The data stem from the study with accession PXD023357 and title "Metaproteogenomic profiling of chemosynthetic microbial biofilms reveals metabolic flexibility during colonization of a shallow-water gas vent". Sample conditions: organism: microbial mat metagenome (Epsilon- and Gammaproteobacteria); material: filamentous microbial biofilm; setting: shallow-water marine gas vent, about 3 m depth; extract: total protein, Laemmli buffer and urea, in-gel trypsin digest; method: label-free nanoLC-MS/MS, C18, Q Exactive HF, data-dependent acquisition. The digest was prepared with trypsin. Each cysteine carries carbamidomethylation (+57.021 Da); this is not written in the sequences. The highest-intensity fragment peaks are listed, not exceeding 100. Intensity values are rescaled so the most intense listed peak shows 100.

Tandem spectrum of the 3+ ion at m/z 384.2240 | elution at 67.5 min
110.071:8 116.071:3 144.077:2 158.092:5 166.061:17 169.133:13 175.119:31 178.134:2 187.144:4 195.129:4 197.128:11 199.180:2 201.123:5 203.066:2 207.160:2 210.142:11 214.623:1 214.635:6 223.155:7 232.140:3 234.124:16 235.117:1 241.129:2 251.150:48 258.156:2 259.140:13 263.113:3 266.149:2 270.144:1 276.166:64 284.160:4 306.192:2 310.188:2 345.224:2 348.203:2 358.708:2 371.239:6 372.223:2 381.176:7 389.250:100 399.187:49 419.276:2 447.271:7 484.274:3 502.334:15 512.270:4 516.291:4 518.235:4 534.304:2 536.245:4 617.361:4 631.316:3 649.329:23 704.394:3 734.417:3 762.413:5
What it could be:
1) IHPVSDIITR | high
Molecular formula: C51H87N15O15 | Mass error: -0.4 ppm | Explained intensity: 81% | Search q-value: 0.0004
Interpreted peaks: y1 175.119, y2 276.166, y3 389.250, y3²⁺ 195.129, y4 502.334, y5 617.361, y6 704.394, b2 251.150, b3 348.203, b4 447.271, b5 534.304, b6 649.329, b7 762.413, y1-NH3 158.092, y2-H2O 258.156, y2-NH3 259.140, y3-H2O 371.239, y3-NH3 372.223, b5-H2O 516.291, b6-H2O 631.316, a2 223.155, a4 419.276, a7 734.417, int(PV-CO) 169.133, int(PV) 197.128, int(SD) 203.066, int(HP) 235.117, int(PVS-H2O) 266.149, int(PVS) 284.160, int(PVSD) 399.187, int(PVSDI) 512.270, imm(H) 110.071